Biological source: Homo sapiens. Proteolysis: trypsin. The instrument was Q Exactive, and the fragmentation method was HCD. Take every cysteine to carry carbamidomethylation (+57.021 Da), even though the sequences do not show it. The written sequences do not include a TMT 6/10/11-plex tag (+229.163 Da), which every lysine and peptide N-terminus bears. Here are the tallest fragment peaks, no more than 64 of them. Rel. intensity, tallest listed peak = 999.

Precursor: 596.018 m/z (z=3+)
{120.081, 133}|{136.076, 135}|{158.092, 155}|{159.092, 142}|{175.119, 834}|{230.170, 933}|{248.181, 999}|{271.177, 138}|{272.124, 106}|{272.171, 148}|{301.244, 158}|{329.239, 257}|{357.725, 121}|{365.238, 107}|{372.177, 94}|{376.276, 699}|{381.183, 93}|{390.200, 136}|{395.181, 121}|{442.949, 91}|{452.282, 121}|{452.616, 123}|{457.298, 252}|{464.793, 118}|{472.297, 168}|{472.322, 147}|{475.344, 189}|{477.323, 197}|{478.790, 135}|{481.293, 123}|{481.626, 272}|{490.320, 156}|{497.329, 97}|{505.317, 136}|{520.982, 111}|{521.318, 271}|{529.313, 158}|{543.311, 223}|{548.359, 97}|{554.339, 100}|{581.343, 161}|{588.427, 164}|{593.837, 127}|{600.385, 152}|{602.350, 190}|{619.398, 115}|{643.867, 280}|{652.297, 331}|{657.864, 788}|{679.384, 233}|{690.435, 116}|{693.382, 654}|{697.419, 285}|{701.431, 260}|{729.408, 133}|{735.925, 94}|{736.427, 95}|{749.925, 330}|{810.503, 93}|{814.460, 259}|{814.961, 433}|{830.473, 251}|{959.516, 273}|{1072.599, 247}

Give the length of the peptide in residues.
Residue count: 13.

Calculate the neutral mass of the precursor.
1785.032 Da, found by subtracting 1.00728 from the m/z and multiplying the difference by 3.

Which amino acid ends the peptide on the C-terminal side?
It is arginine (R).

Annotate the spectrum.
mz,ion
175.119,y1 +R
472.322,y4 +ALL
600.385,y5 +Q
701.431,y6 +T
830.473,y7 +E
959.516,y8 +E
1072.599,y9 +L
729.408,y12^2 +QTR
329.239,b1 +V
457.298,b2 +Q
357.725,b4^2 +TR
478.790,b6^2 +LE
543.311,b7^2 +E
593.837,b8^2 +T
657.864,b9^2 +Q
693.382,b10^2 +A
749.925,b11^2 +L
158.092,y1-NH3
271.177,y2-NH3
697.419,b4-NH3
810.503,b5-NH3
301.244,a1
372.177,internal LEE
230.170,cleaved tag

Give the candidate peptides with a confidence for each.
VQTRLEETQALLR
How sure: very strong, 99%
Other possibilities: n/a

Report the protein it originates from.
Dynactin subunit 1 (DCTN1, Q14203), residues 994 to 1006.

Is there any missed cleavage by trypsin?
No cut occurred after R4, so the count is 1.